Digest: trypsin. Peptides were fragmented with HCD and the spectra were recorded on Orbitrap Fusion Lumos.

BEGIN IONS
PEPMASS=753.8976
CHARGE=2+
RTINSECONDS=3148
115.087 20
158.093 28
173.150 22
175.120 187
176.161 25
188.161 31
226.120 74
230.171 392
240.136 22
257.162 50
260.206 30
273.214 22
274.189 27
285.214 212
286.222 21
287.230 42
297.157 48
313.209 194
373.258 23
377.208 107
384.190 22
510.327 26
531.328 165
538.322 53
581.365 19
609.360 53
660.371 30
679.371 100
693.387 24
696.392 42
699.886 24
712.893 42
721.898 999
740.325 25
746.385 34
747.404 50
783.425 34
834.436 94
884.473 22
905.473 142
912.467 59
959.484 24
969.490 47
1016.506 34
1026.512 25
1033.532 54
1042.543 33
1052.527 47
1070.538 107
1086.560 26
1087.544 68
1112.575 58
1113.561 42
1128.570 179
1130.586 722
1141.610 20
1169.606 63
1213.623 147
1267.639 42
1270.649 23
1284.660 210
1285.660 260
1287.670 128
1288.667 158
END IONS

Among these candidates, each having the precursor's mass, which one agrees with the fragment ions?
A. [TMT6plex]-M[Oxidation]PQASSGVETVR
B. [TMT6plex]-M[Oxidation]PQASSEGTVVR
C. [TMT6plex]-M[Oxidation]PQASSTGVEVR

Candidate B, [TMT6plex]-M[Oxidation]PQASSEGTVVR. The b and y ions that match come to 9 for A, 11 for B and 9 for C.

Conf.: 99%
Fragment assignments:
| m/z | ion |
|---|---|
| 158.093 | y1-NH3 |
| 175.120 | y1 |
| 230.171 | tag ion |
| 257.162 | y2-NH3 |
| 274.189 | y2 |
| 297.157 | int PQA |
| 373.258 | y3 |
| 377.208 | b1 |
| 384.190 | int PQAS |
| 531.328 | y5 |
| 538.322 | b3-CH4SO |
| 609.360 | b4-CH4SO |
| 660.371 | y6 |
| 696.392 | b5-CH4SO |
| 721.898 | precursor-CH4SO++ |
| 747.404 | y7 |
| 783.425 | b6-CH4SO |
| 834.436 | y8 |
| 905.473 | y9 |
| 912.467 | b7-CH4SO |
| 969.490 | b8-CH4SO |
| 1016.506 | y10-NH3 |
| 1033.532 | y10 |
| 1070.538 | b9-CH4SO |
| 1112.575 | y11-H2O |
| 1113.561 | y11-NH3 |
| 1130.586 | y11 |
| 1169.606 | b10-CH4SO |